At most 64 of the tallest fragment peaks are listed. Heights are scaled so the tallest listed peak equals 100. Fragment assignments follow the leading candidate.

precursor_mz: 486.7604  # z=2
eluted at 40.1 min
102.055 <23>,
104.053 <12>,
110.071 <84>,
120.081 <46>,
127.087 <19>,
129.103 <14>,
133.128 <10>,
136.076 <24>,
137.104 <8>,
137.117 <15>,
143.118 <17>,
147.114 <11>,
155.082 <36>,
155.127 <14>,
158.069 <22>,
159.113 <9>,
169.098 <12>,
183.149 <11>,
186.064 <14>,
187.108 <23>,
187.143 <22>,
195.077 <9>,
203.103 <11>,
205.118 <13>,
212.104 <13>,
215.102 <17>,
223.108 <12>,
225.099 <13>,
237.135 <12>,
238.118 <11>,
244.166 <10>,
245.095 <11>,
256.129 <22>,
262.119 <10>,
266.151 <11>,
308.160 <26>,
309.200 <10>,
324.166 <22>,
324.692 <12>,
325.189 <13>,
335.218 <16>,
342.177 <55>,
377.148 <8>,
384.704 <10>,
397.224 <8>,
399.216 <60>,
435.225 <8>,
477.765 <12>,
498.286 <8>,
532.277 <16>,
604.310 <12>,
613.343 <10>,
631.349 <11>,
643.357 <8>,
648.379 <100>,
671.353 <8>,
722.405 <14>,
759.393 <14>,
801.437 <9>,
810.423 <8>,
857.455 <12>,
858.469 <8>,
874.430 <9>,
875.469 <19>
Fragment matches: 110.071 imm(H); 342.177 y3; 155.082 b2; 136.076 imm(Y); 187.108 y2-H2O; 256.129 b3; 324.166 y3-H2O; 875.469 y8; 127.087 a2; 532.277 b5; 205.118 y2; 604.310 y5; 857.455 y8-H2O; 631.349 b6; 238.118 b3-H2O; 384.704 b7 2+; 613.343 b6-H2O; 435.225 internal GTLY
Peptide matches:
* PGTLYVHSV, secure
Modifications: none; Molecular formula: C45H69N11O13; Theoretical neutral mass: 971.5076 Da; Precursor error: -1.4 ppm; Share of listed intensity explained: 35%; Protein: Cationic amino acid transporter 3 (SLC7A3, Q8WY07); Protein positions: 611-619; Residues whose order the peaks leave open: S8-V9

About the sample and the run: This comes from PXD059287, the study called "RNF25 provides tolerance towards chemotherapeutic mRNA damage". organism=Homo sapiens. Sample details: strain: HAP1; material: cells; dose: 5 µM; time: 4 hours; extract: diGly (ubiquitin remnant) peptide enrichment. Digested with trypsin. The spectra come from Q Exactive Plus, and fragmentation was by HCD.